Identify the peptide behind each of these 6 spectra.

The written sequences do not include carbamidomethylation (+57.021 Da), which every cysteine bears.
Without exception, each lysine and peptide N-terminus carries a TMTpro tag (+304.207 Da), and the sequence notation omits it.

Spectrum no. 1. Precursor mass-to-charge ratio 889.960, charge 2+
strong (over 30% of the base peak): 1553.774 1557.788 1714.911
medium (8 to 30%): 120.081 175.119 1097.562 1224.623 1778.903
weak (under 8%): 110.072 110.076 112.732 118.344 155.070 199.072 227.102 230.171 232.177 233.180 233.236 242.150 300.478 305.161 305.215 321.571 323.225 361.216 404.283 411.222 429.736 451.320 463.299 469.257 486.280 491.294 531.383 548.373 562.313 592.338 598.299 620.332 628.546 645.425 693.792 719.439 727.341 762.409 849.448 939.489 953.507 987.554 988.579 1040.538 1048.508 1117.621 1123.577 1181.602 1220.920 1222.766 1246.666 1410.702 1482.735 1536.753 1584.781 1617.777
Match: WTM[+15.9949]SLLEEFFR
Posterior probability: 90%
Bond coverage: 9 of 10
Fragment ions:
175.119,y(1)
469.257,y(3)
598.299,y(4)
727.341,y(5)
953.507,y(7)
1040.538,y(8)
491.294,b(1)
592.338,b(2)
939.489,b(5)
1181.602,b(7)
305.161,y(2)-NH3
1123.577,y(9)-CH4SO
1224.623,y(10)-CH4SO
762.409,b(4)-CH4SO
988.579,b(6)-CH4SO
1117.621,b(7)-CH4SO
1246.666,b(8)-CH4SO
463.299,a(1)
1778.903,parent
120.081,immonium F
305.215,whole tag

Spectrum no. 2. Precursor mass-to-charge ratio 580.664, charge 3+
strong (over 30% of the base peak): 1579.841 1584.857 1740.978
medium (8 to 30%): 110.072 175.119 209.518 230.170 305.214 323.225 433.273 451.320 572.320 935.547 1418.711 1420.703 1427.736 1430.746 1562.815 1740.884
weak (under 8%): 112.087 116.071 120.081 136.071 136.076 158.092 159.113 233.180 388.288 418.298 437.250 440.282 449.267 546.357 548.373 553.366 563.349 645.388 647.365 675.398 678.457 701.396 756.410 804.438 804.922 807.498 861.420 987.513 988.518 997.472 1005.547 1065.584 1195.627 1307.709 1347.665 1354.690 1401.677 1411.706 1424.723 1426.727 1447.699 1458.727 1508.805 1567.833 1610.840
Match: QLEEEEAKR
Posterior probability: 90%
Bond coverage: 7 of 8
Fragment ions:
175.119,y(1)
678.457,y(3)
807.498,y(4)
1065.584,y(6)
1307.709,y(8)
433.273,b(1)
546.357,b(2)
675.398,b(3)
804.438,b(4)
158.092,y(1)-NH3
112.087,immonium R-NH3
305.214,whole tag

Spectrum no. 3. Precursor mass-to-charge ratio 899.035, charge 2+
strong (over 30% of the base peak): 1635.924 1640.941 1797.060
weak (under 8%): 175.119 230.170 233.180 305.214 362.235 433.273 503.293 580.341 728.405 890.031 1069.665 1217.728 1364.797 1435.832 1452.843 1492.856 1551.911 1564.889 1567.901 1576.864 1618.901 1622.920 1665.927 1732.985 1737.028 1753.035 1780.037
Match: GAFGKPQGTVAR
Posterior probability: 90%
Bond coverage: 8 of 11
Fragment ions:
175.119,y(1)
503.293,y(5)
728.405,y(7)
1217.728,y(9)
1364.797,y(10)
1435.832,y(11)
362.235,b(1)
433.273,b(2)
580.341,b(3)
1069.665,b(5)
1452.843,b(9)
1551.911,b(10)
890.031,parent-H2O 2+
1797.060,parent
305.214,whole tag

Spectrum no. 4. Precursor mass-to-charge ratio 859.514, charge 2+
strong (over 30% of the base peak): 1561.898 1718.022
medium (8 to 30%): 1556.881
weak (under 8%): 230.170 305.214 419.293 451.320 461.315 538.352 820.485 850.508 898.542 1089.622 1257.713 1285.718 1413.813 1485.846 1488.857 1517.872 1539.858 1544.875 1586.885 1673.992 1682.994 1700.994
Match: RPAPATPGQSK
Posterior probability: 90%
Bond coverage: 5 of 10
Fragment ions:
451.320,y(1)
538.352,y(2)
820.485,y(5)
1089.622,y(8)
1257.713,y(10)
461.315,b(1)
898.542,b(6)
850.508,parent-H2O 2+
1718.022,parent
305.214,whole tag

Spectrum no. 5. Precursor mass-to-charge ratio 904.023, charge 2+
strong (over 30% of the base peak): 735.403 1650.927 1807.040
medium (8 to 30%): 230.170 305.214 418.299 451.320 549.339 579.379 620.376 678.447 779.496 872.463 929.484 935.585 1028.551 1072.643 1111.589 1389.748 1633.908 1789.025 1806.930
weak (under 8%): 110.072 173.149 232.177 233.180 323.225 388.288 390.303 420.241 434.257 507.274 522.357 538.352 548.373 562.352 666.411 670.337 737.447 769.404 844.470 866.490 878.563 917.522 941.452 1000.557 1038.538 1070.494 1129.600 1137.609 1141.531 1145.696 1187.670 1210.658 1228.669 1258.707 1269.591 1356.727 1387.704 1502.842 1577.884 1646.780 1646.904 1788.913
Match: LMADHGVTVQK
Posterior probability: 99%
Bond coverage: 10 of 10
Fragment ions:
451.320,y(1)
579.379,y(2)
678.447,y(3)
779.496,y(4)
878.563,y(5)
935.585,y(6)
1072.643,y(7)
1187.670,y(8)
1258.707,y(9)
1389.748,y(10)
418.299,b(1)
549.339,b(2)
620.376,b(3)
735.403,b(4)
872.463,b(5)
929.484,b(6)
1028.551,b(7)
1129.600,b(8)
1228.669,b(9)
1356.727,b(10)
562.352,y(2)-NH3
1111.589,b(8)-H2O
1210.658,b(9)-H2O
390.303,a(1)
844.470,a(5)
1000.557,a(7)
1807.040,parent
110.072,immonium H
305.214,whole tag

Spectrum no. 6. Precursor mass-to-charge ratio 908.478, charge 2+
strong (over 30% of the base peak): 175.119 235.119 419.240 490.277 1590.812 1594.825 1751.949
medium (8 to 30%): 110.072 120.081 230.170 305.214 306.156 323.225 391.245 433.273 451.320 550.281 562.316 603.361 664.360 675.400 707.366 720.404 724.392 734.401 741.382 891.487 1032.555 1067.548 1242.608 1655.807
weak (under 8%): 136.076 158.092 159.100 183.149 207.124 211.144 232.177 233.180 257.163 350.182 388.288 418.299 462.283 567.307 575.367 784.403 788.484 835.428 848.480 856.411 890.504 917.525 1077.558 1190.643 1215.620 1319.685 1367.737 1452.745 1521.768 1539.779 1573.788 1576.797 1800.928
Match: QEIIEDLSYM[+15.9949]VR
Posterior probability: 90%
Bond coverage: 7 of 11
Fragment ions:
175.119,y(1)
784.403,y(6)
433.273,b(1)
562.316,b(2)
675.400,b(3)
788.484,b(4)
917.525,b(5)
1032.555,b(6)
158.092,y(1)-NH3
257.163,y(2)-NH3
720.404,y(6)-CH4SO
835.428,y(7)-CH4SO
1077.558,y(9)-CH4SO
1190.643,y(10)-CH4SO
1319.685,y(11)-CH4SO
136.076,immonium Y
305.214,whole tag

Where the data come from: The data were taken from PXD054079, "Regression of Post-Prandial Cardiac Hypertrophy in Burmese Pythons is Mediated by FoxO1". The material is from Python bivittatus. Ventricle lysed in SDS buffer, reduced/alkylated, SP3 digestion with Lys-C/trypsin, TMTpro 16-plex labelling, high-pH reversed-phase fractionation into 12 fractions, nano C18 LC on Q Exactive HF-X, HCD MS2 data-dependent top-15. Enzyme used for proteolysis: trypsin. Spectrometer: Q Exactive HF-X. Fragments with a clear isotope pattern were recalculated as singly charged ions.